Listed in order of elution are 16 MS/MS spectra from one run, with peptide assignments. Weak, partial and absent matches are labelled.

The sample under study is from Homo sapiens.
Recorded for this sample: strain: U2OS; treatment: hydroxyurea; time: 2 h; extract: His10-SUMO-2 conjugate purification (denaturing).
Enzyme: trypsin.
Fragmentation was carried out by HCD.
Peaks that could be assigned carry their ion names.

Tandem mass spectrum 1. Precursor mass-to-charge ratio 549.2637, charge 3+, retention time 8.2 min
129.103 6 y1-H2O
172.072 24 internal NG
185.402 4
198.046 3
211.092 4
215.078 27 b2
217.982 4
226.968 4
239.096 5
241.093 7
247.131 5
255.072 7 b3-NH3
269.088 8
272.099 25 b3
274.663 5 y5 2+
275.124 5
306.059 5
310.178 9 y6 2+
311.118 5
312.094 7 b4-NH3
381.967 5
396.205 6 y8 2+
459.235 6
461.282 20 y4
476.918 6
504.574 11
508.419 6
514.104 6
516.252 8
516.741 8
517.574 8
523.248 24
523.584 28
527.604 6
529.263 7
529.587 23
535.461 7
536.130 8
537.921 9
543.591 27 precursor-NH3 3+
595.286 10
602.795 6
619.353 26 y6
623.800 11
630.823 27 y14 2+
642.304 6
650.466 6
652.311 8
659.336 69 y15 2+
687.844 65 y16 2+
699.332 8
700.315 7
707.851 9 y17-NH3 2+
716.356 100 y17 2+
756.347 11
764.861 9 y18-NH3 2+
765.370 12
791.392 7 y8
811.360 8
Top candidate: (+43.01)-GNGGGGGRAGAGDASGTRK
Match probability: 0.90
Order not fixed by the main ion series: G1-N2, G6-A11, G12-D13, G16-K19

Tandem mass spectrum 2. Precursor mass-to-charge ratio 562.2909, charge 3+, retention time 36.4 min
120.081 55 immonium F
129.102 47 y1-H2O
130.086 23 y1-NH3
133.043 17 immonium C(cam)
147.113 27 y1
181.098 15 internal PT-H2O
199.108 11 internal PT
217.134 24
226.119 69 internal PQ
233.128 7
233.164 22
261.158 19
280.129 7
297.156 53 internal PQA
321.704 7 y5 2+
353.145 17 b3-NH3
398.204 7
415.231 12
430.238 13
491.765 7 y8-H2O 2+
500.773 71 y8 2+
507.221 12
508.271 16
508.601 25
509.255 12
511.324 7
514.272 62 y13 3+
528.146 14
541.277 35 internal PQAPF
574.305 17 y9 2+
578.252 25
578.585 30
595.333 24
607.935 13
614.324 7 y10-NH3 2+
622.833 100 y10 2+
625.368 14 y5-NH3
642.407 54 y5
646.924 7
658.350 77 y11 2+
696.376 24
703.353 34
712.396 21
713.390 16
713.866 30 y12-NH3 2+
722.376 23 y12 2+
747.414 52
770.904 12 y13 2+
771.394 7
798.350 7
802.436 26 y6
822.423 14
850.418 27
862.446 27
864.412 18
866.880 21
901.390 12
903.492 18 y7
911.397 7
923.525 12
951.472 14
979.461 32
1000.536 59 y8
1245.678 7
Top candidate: (+43.01)-TPQAPFPTC(+57.02)PNRKK
Match probability: 0.99
Order not fixed by the main ion series: P10-K13

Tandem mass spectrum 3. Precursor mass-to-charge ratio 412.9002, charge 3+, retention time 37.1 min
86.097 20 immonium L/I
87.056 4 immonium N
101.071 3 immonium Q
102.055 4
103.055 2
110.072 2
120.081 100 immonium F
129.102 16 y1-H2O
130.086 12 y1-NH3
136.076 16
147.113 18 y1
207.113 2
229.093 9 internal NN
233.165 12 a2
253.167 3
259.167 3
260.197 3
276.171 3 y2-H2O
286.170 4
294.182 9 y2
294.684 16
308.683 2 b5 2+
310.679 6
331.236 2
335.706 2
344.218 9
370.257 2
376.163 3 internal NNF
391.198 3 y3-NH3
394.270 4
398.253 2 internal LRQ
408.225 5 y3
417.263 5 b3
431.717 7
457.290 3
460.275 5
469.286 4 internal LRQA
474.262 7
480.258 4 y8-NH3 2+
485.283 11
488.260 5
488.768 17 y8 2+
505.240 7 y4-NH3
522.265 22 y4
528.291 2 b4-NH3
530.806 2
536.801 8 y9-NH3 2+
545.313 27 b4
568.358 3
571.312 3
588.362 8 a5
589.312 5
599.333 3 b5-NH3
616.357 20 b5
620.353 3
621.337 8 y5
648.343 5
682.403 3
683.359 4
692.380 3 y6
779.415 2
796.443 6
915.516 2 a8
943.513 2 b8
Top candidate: FLRQAVNNFK
Match probability: 0.99
Order not fixed by the main ion series: F1-L2

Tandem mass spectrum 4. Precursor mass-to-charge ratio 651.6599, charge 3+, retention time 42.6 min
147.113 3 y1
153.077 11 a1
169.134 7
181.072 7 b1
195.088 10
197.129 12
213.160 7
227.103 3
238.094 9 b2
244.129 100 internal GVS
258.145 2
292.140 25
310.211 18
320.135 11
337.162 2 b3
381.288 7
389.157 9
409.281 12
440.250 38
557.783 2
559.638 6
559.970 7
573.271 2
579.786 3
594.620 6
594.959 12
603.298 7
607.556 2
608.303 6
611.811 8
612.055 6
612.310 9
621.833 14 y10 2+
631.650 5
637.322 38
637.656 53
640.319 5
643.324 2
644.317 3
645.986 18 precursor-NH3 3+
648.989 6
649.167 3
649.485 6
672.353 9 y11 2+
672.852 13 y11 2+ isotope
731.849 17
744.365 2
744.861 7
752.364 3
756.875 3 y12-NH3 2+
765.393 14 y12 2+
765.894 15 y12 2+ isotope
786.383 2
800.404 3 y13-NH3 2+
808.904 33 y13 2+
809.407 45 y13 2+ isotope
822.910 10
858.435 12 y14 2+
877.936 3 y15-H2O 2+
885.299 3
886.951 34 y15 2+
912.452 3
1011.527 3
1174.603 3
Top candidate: (+43.01)-HGVSWTPEEVEEARRK
Match probability: 0.90
Order not fixed by the main ion series: P7-R15

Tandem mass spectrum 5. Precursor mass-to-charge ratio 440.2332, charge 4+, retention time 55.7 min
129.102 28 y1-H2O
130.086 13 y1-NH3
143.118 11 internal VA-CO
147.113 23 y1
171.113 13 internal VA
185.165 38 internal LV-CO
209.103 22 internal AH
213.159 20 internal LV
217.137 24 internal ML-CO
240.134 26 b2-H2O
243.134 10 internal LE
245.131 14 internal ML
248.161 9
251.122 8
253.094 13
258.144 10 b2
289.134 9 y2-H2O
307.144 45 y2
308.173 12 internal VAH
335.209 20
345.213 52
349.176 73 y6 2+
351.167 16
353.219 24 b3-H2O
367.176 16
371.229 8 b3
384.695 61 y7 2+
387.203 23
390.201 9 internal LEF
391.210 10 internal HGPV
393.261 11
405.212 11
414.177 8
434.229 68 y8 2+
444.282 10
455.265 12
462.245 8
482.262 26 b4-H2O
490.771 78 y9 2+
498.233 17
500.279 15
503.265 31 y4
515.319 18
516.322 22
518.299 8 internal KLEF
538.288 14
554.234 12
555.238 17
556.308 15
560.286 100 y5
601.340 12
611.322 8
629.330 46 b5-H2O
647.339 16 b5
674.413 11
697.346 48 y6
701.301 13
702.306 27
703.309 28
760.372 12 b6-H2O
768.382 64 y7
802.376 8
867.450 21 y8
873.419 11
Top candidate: EKLEFMLVAHGPVC(+57.02)K
Match probability: 0.99
Order not fixed by the main ion series: E1-K2, E4-F5, P12-V13

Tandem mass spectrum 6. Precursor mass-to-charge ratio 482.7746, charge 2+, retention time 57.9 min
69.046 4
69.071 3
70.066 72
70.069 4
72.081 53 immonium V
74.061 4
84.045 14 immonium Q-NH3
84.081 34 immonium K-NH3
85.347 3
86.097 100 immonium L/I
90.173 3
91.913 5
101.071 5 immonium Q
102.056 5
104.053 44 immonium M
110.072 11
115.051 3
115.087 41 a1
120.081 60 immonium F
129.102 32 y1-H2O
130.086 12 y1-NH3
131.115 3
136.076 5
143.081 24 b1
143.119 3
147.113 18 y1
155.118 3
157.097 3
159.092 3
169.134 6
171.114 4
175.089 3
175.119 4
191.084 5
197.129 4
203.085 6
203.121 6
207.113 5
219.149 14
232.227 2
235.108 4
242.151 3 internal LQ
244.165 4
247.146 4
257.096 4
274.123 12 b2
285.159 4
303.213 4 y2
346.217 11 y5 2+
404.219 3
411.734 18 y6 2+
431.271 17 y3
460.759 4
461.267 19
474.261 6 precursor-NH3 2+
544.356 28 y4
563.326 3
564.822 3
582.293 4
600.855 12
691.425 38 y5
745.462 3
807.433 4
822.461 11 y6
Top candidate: (+43.01)-VMFLQRK
Match probability: 0.99
Order not fixed by the main ion series: none

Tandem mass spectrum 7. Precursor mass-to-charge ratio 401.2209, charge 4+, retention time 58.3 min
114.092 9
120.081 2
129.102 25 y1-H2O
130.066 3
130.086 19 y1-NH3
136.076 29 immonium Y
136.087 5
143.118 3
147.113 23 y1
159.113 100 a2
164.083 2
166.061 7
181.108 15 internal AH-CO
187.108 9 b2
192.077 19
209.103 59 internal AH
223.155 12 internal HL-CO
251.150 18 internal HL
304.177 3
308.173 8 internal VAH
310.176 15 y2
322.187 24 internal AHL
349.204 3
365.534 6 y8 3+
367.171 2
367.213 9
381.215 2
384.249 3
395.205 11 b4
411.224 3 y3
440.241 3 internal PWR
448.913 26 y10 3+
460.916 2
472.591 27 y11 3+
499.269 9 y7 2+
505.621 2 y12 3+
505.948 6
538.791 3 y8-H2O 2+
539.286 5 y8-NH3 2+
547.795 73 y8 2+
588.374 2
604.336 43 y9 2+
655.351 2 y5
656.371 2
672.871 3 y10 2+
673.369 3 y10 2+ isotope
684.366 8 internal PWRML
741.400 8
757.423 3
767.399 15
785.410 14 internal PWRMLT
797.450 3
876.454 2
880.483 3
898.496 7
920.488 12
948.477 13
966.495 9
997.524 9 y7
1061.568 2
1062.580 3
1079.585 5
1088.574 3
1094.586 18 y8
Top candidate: SVAHLPWRMLTYK
Match probability: 0.99
Order not fixed by the main ion series: W7-R8, M9-L10

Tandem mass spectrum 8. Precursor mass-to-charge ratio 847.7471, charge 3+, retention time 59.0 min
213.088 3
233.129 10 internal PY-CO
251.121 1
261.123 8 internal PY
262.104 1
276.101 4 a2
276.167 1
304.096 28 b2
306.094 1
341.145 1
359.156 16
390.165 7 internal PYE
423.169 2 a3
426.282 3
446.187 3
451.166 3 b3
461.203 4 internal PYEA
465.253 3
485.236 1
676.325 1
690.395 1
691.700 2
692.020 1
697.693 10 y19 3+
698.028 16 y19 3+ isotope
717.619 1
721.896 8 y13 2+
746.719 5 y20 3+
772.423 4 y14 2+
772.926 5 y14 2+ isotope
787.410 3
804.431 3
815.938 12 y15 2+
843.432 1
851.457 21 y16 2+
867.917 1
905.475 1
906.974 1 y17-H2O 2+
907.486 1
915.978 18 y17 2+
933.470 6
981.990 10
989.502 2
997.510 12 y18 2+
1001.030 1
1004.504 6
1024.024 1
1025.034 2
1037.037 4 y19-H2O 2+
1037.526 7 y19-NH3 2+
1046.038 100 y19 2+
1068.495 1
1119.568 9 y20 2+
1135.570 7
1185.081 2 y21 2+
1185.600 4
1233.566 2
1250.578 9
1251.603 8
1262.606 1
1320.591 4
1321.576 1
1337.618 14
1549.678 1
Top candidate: (+43.01)-EMFPYEASTPTGISASC(+57.02)RRPIK
Match probability: 0.90
Order not fixed by the main ion series: P10-K22

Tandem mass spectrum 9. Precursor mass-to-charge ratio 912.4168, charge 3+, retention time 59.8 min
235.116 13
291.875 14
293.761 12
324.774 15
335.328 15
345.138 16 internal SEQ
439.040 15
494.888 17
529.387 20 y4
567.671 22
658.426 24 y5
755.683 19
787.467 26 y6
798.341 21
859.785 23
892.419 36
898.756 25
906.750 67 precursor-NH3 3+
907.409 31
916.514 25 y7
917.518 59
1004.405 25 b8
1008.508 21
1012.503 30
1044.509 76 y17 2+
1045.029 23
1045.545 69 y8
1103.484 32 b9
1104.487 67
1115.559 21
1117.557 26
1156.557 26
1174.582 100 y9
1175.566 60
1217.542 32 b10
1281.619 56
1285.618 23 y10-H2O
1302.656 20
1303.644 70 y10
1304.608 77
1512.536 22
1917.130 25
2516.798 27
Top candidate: (+43.01)-MSEQEAREVNSQEEEEEELLRK
Match probability: 0.99
Order not fixed by the main ion series: M1-E5, A6-E8, S11-Q12, L19-K22

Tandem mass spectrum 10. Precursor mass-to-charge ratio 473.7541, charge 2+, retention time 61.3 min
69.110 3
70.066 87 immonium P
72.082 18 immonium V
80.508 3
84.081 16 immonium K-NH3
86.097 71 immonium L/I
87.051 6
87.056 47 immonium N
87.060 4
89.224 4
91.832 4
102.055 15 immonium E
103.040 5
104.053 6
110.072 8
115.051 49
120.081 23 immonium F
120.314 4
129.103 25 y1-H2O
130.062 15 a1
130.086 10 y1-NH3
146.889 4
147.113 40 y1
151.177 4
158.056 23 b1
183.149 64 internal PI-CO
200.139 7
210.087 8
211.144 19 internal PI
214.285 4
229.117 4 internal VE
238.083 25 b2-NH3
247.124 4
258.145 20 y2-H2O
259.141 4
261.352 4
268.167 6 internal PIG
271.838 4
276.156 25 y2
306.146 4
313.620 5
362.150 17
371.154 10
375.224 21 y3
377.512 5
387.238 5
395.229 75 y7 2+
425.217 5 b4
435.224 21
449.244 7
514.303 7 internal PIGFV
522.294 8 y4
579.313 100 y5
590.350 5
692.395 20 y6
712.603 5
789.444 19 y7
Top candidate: (+43.01)-NPIGFVEK
Match probability: 0.99
Order not fixed by the main ion series: none

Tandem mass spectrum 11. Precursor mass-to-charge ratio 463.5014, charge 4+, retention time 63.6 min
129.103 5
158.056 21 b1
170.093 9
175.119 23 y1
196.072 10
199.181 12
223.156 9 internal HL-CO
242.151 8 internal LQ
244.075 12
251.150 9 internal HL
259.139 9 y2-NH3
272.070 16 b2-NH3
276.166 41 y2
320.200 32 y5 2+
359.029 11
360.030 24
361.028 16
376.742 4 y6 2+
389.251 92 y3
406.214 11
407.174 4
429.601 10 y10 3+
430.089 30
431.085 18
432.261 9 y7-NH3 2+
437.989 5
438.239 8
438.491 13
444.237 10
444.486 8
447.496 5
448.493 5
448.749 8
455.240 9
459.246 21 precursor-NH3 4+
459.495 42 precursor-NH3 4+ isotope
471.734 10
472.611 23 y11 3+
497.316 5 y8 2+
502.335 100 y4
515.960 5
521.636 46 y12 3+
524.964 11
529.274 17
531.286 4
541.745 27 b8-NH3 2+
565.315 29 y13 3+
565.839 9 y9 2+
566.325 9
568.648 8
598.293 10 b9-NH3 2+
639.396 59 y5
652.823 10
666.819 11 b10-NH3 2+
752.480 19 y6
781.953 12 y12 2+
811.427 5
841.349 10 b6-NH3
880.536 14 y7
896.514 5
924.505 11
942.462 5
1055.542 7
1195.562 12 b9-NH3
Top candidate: (+43.01)-NMFERHLQIHLITR
Match probability: 0.99
Order not fixed by the main ion series: none

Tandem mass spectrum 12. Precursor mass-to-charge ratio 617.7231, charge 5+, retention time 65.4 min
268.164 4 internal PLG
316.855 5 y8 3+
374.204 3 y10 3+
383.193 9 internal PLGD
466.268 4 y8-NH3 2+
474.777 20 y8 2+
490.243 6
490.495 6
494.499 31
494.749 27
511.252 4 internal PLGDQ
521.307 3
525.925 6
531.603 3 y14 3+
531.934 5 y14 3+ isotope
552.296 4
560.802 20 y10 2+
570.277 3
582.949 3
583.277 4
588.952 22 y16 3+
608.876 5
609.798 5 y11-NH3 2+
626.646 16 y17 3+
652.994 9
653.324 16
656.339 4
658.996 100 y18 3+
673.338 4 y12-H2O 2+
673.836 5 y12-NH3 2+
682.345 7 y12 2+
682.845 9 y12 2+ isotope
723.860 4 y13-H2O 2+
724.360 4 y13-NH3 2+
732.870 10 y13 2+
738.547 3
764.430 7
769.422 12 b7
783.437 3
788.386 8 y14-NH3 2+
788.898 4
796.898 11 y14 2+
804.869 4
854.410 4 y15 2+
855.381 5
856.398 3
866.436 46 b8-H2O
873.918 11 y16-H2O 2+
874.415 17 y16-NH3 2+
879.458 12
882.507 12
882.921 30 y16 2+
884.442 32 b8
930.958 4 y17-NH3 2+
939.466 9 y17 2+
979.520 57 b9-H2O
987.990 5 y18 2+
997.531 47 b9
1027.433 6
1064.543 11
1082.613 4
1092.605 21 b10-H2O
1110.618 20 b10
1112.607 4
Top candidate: EVVVRADDLLPLGDQTQDGDFGSRLRGR
Match probability: 0.90
Order not fixed by the main ion series: E1-D7, Q17-D18, G19-D20, F21-R28

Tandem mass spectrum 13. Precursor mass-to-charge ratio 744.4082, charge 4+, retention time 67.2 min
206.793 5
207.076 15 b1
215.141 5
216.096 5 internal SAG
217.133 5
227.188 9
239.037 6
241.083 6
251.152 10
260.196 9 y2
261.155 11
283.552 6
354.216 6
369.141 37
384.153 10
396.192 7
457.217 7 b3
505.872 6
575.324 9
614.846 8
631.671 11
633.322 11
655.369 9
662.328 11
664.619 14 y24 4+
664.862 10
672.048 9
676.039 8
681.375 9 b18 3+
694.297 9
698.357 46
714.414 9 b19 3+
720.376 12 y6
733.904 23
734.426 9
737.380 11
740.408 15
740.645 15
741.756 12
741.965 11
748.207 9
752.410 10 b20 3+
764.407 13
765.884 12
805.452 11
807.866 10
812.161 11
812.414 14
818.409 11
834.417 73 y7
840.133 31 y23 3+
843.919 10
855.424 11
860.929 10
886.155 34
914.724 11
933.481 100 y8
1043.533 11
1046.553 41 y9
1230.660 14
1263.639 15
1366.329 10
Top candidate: (+43.01)-YLHSAGILHRDIKPGNLLVNSNC(+57.02)VLK
Match probability: 0.90
Order not fixed by the main ion series: S4-L17, S21-V24, L25-K26

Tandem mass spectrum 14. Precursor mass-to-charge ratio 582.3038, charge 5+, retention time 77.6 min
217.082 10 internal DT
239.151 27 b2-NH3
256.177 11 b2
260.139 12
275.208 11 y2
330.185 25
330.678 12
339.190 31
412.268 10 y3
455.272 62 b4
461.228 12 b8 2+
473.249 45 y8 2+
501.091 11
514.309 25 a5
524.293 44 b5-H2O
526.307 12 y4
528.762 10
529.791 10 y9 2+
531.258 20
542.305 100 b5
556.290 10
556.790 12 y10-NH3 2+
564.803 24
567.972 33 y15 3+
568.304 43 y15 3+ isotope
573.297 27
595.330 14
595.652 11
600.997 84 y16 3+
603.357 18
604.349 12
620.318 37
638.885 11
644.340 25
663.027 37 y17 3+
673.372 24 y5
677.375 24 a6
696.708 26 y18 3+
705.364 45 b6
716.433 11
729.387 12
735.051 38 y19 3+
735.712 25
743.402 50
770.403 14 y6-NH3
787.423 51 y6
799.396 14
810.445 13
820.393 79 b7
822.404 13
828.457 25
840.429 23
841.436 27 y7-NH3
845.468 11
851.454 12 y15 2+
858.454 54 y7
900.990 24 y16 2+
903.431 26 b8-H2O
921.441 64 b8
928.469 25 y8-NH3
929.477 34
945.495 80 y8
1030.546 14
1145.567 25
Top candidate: VRAQSYDTWVSRVTEALSANFNHKK
Match probability: 0.99
Order not fixed by the main ion series: V1-R2, A3-Q4, S11-A16

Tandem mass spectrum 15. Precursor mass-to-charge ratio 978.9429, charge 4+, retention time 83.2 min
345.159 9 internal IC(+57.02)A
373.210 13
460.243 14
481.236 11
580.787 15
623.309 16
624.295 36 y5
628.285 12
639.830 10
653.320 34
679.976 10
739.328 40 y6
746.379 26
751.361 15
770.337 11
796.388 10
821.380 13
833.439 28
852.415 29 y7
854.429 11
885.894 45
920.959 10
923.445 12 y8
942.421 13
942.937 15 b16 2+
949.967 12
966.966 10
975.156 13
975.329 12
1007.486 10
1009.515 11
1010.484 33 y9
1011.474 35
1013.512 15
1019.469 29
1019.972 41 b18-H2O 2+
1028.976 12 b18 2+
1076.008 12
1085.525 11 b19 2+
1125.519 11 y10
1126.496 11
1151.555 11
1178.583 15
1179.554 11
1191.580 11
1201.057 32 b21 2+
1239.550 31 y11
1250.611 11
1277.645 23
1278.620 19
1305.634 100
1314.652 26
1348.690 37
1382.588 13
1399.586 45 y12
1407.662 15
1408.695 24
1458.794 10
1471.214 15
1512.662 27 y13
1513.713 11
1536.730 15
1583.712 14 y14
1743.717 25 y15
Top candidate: DDKPVN(+0.98)C(+57.02)HQYDGLVELATIC(+57.02)ALC(+57.02)NDSALDYNEAK
Match probability: 0.50
Other contenders: DDKPVNC(+57.02)HQ(+0.98)YDGLVELATIC(+57.02)ALC(+57.02)NDSALDYNEAK [0.30]; DDKPVNC(+57.02)HQYDGLVELATIC(+57.02)ALC(+57.02)NDSALDYNEAK via the M+1 peak [0.10]

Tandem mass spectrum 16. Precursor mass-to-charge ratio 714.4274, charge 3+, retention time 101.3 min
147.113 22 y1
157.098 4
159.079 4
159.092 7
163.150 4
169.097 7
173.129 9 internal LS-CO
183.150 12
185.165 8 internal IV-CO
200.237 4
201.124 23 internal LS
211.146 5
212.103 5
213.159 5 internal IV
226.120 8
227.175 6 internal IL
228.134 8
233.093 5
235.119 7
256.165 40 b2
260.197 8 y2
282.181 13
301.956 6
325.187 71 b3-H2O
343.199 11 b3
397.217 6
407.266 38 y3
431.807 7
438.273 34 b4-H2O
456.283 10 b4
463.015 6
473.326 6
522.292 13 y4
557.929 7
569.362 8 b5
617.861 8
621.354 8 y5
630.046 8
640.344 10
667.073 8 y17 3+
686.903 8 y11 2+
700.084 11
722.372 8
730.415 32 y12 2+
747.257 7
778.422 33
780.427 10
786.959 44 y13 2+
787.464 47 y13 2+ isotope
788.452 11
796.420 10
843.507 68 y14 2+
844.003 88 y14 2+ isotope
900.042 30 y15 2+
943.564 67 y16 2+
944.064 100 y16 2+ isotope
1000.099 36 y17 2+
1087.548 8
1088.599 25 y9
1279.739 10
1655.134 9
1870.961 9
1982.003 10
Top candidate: (+43.01)-VLSILISRKPEQIVDFLK
Match probability: 0.99
Order not fixed by the main ion series: R8-K9, P10-I13